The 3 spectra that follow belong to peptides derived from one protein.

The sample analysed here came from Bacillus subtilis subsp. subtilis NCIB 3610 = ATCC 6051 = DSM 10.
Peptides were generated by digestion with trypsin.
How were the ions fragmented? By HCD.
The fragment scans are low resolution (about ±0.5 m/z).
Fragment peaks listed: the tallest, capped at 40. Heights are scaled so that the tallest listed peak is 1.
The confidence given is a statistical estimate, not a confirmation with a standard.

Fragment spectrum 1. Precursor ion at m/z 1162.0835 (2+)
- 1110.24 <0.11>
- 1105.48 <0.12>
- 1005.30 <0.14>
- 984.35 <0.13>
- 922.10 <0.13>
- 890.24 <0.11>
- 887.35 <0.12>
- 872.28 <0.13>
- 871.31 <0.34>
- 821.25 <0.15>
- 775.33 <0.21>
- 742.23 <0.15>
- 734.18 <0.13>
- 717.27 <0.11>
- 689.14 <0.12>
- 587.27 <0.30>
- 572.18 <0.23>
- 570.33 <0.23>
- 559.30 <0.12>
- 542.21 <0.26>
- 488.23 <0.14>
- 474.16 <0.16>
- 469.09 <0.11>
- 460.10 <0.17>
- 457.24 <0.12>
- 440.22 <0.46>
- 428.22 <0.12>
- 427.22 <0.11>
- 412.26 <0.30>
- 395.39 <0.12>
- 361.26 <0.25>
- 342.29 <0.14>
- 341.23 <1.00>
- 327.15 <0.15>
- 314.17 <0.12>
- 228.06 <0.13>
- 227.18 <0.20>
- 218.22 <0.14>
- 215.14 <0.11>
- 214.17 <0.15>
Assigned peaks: 218.22 y2 +AK, 460.10 y4 +EI, 775.33 y6 +WE, 890.24 y7 +D, 1005.30 y8 +D, 227.18 b2 +LL, 341.23 b3 +N, 440.22 b4 +V, 587.27 b5 +F, 734.18 b6 +F, 821.25 b7 +S, 314.17 y3-17, 572.18 y5-17, 570.33 b5-17, 717.27 b6-17, 412.26 a4, 559.30 a5, 1105.48 b10-17 or y19^2
Possible sequences: {"LLNVFFSTEAPVDDWEEIAK": 0.99}

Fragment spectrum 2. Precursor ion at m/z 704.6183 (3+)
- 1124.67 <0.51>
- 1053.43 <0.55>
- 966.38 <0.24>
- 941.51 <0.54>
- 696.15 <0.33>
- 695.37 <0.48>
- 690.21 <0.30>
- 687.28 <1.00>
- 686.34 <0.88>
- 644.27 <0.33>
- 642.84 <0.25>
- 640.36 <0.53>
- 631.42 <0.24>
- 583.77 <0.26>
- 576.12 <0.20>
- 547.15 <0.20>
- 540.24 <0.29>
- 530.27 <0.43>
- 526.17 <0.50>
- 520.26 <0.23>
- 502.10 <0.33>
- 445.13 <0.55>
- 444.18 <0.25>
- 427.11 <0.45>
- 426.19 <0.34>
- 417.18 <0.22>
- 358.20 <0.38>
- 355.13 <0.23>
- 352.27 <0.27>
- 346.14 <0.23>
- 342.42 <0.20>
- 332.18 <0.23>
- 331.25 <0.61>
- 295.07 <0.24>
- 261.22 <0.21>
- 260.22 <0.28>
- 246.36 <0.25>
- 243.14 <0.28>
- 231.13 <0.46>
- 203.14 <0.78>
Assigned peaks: 246.36 y2 +AR, 576.12 y5 +AQM, 690.21 y6 +N, 966.38 y8 +FE, 1053.43 y9 +S, 1124.67 y10 +A, 631.42 y11^2 +H, 941.51 y16^2, 231.13 b2 +TE, 346.14 b3 +D, 530.27 b9^2, 203.14 a2
Possible sequences: {"TEDC[+57.0215]SEEHASFENAQMAR": 0.99}

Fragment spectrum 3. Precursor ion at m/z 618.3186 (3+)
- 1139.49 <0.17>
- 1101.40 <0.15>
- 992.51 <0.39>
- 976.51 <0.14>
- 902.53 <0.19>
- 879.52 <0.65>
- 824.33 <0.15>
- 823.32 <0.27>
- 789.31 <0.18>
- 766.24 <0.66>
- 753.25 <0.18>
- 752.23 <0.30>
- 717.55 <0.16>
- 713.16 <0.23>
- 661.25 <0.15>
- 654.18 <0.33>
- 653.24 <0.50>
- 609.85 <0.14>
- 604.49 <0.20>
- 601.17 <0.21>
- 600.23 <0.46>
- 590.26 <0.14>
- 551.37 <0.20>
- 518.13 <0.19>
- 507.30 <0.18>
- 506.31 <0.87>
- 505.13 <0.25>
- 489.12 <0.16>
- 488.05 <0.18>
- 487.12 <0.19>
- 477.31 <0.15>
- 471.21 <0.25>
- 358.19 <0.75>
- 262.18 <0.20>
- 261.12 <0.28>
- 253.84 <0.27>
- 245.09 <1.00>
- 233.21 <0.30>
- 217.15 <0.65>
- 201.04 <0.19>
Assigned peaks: 506.31 y4, 253.84 y4^2, 653.24 y5 +F, 752.23 y6 +V, 823.32 y7 +A, 590.26 y10^2 +DLQ, 789.31 b7, 902.53 b8 +L, 1101.40 b10 +QA, 551.37 b10^2, 766.24 b14^2, 507.30 y4 M+1, 753.25 y6 M+1, 824.33 y7 M+1
Possible sequences: {"GTMLRDDLQAVFPSFR": 0.99}

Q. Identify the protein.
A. Rhomboid protease GluP (gluP, P54493).

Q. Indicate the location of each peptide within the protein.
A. LLNVFFSTEAPVDDWEEIAK (82-101), GTMLRDDLQAVFPSFR (118-133), TEDCSEEHASFENAQMAR (134-151).

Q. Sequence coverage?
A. 54 of 507 residues (11%).